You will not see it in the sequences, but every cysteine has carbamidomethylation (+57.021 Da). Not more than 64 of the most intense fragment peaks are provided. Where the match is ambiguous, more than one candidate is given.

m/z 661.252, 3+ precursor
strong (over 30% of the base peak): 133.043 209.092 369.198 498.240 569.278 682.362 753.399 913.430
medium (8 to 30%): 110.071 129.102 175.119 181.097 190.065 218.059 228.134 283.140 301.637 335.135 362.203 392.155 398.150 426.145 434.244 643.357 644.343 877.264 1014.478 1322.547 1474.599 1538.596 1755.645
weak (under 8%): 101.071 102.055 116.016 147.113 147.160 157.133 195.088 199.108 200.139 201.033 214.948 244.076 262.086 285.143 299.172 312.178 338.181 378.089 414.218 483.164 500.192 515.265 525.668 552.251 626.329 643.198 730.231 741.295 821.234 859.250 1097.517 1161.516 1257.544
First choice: EPGCGCCM[+15.9949]TCALAEGHR 99%
Chemical formula: C74H120N26O28S5
Theoretical neutral mass: 1980.7369 Da
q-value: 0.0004
Fragment annotation: 102.055 = a1, 110.071 = imm H, 133.043 = imm C(cam), 175.119 = y1, 190.065 = int(GC-CO), 195.088 = int(GH), 199.108 = a2, 209.092 = b2-H2O, 218.059 = int(GC), 244.076 = int(TC-H2O), 262.086 = int(TC), 285.143 = y5++, 312.178 = y2, 369.198 = y3, 378.089 = int(CGC), 426.145 = b4-H2O, 483.164 = b5-H2O, 498.240 = y4, 552.251 = y5-NH3, 569.278 = y5, 643.198 = b6-H2O, 682.362 = y6, 741.295 = y12++, 753.399 = y7, 821.234 = b7, 913.430 = y8, 1014.478 = y9, 1097.517 = y10-CH4SO, 1161.516 = y10, 1257.544 = y11-CH4SO, 1474.599 = y13-CH4SO, 1538.596 = y13, 1755.645 = y15

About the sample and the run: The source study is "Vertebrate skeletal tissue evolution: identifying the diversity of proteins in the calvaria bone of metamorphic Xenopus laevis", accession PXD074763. Species sampled: Xenopus laevis. Experimental condition: material: calvaria bone (frontoparietal); time: stage NF60 (metamorphic tadpole). The protein sample was treated with trypsin for digestion. Instrument: Q Exactive HF-X. The peak lists were processed by MaxQuant, which moves fragments of known charge to their 1+ m/z.